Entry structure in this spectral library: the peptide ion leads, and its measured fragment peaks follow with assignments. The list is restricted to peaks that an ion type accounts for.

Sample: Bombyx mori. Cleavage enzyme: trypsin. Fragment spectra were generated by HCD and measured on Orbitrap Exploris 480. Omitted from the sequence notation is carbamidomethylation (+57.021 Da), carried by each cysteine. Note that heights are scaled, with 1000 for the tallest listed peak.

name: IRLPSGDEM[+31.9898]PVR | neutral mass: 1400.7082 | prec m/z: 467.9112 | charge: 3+
m/z (Th)	Height	Ion
158.093	403	y1-NH3
175.119	1000	y1
186.125	187	y3++
253.167	176	b2-NH3
270.193	137	b2
274.188	124	y2
371.241	730	y3
383.279	216	b3
534.272	365	y4
645.311	177	y5-H2O
663.316	134	y5
739.417	303	b7
868.456	198	b8
Assignment confidence: 0.90

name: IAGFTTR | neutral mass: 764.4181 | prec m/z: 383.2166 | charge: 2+
m/z (Th)	Height	Ion
86.097	1000	imm. L/I
120.081	261	imm. F
157.134	94	a2
175.120	71	y1
185.129	42	b2
214.156	22	a3
231.113	49	int FT-H2O
242.151	34	b3
249.124	22	int FT
581.306	182	y5
634.333	105	y6-H2O
652.345	197	y6
Assignment confidence: 0.85